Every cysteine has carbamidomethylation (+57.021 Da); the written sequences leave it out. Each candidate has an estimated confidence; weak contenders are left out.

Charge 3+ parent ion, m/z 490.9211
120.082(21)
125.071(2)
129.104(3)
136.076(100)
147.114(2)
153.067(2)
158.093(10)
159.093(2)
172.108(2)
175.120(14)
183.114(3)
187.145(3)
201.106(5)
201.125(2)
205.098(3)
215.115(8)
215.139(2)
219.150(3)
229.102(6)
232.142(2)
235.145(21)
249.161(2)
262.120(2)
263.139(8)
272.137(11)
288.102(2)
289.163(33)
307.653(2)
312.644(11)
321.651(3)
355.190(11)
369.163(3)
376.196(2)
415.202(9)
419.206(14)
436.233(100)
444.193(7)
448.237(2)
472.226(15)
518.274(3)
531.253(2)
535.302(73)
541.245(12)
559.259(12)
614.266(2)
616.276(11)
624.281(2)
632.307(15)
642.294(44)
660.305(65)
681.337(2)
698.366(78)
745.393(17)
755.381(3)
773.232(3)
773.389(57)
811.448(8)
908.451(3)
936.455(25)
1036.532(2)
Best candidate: M(+15.99)VS(-18.01)VGSTLYVFGGR, low; else M(+15.99)VSVGS(-18.01)TLYVFGGR, very low
The peaks do not settle the modification site.
Measured neutral mass: 1469.741 Da
What each peak is for the leading candidate: {"136.076": "imm Y", "436.233": "y4", "698.366": "y6", "535.302": "y5", "660.305": "b7", "773.389": "b8", "642.294": "b7-H2O", "289.163": "y3", "936.455": "b9", "120.082": "imm F", "235.145": "int. YV-CO", "745.393": "a8", "472.226": "b5", "632.307": "a7", "175.120": "y1", "419.206": "y4-NH3", "541.245": "b6-H2O", "559.259": "b6", "272.137": "y3-NH3", "158.093": "y1-NH3", "415.202": "b4", "811.448": "y7", "215.115": "y2-NH3", "263.139": "int. YV", "229.102": "b2-H2O", "755.381": "b8-H2O", "183.114": "b2-CH4SO", "187.145": "int. TL-CO", "205.098": "int. FG", "518.274": "y5-NH3", "232.142": "y2", "681.337": "y6-NH3", "262.120": "int. FGG", "448.237": "y8-NH3^2", "215.139": "int. TL"}

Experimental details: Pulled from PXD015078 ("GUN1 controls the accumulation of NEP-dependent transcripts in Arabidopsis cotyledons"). organism=Arabidopsis thaliana. Sample details: strain: Col-0; genotype: wild type; material: seedlings (cotyledons); treatment: none (no lincomycin); time: 6 days after sowing; extract: soluble protein fraction. The proteins were cleaved with trypsin. For these measurements the instrument was Q Exactive.